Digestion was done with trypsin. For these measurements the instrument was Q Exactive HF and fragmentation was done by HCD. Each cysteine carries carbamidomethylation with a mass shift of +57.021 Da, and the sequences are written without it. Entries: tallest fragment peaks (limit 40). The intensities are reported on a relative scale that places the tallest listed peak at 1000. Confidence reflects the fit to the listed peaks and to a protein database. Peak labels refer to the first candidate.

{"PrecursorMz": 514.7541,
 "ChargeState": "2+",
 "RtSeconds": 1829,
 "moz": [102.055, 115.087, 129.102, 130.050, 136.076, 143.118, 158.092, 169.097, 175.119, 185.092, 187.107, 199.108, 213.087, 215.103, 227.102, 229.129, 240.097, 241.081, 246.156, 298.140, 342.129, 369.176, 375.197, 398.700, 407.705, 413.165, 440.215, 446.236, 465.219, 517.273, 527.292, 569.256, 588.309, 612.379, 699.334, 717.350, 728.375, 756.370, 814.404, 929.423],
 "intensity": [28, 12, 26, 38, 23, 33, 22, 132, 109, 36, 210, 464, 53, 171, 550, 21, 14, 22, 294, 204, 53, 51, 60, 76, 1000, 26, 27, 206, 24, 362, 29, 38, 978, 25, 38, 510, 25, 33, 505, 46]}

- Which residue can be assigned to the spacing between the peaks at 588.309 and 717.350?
  Observed difference: 129.041. Matching residue: glutamate (E). Residue mass: 129.043.

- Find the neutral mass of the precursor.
  1027.494 Da. Working: subtract the proton mass 1.00728 from the m/z, then multiply by 2.

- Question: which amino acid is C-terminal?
  R (arginine).

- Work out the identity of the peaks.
  y1 +R at 175.119 | y2 +A at 246.156 | y3 +E at 375.197 | y4 +A at 446.236 | y5 +A at 517.273 | y6 +A at 588.309 | y7 +E at 717.350 | y8 +P at 814.404 | y8²⁺ at 407.705 | y9 +D at 929.423 | y9²⁺ at 465.219 | b2 +VD at 215.103 | y1-NH3 at 158.092 | y2-NH3 at 229.129 | y7-H2O at 699.334 | y8-H2O²⁺ at 398.700 | a2 at 187.107 | int(DP-CO) at 185.092 | int(PE-CO) at 199.108 | int(DP) at 213.087 | int(PE) at 227.102 | int(PEA) at 298.140 | int(DPE) at 342.129 | int(PEAA) at 369.176 | int(DPEA) at 413.165 | int(PEAAA) at 440.215 | int(PEAAAE) at 569.256 | imm(E) at 102.055

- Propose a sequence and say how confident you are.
  1) VDPEAAAEAR, probability 0.99

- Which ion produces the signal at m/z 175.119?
  At m/z 175.119 the ion is y1, which denotes the last residue (R), charge 1+.

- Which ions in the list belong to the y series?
  y1, y2, y3, y4, y5, y6, y7, y8 and y9.

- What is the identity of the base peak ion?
  m/z 407.705 is y8²⁺: the last 8 residues (PEAAAEAR), charge 2+.

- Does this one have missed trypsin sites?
  No missed sites.